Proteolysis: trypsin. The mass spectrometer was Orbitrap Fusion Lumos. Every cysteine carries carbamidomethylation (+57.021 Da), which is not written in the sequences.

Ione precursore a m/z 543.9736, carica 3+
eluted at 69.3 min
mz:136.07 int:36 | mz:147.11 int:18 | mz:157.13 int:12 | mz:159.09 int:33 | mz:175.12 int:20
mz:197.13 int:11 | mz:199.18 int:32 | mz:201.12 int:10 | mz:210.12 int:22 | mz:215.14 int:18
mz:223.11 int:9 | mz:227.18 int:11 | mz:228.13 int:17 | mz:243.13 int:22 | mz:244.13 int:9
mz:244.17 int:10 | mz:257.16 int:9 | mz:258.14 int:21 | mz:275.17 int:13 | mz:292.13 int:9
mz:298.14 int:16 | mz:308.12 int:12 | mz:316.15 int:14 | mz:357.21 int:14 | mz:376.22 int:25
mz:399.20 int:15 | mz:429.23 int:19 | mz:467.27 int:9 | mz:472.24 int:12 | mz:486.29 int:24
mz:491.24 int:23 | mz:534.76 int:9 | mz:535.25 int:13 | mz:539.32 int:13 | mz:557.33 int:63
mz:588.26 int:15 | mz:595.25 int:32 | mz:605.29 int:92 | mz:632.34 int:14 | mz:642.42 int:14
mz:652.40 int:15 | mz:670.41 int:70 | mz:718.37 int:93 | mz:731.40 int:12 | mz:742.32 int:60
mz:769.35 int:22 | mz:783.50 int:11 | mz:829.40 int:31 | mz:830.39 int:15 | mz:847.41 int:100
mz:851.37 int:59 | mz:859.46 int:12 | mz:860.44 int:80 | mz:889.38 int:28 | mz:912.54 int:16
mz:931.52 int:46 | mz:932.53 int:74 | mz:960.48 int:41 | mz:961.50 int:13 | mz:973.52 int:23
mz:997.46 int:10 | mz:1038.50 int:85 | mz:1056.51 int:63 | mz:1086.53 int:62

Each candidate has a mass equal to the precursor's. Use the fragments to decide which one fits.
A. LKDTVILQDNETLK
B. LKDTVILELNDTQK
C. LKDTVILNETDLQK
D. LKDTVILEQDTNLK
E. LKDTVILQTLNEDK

B, i.e. LKDTVILELNDTQK. Matched b and y ion counts: 7 for A, 12 for B, 8 for C, 9 for D and 7 for E.

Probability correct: 99%
Assigned peaks:
ion	m/z
y1+	147.11
y2-H2O+	257.16
y2-NH3+	258.14
y2+	275.17
DTV-H2O internal	298.14
DTV internal	316.15
b3+	357.21
y3+	376.22
DTVI internal	429.23
y8-NH3++	472.24
y4+	491.24
b5-H2O+	539.32
b5+	557.33
y5-NH3+	588.26
y5+	605.29
a6+	642.42
b6-H2O+	652.40
b6+	670.41
y6+	718.37
b7+	783.50
y7-H2O+	829.40
y7-NH3+	830.39
y7+	847.41
b8+	912.54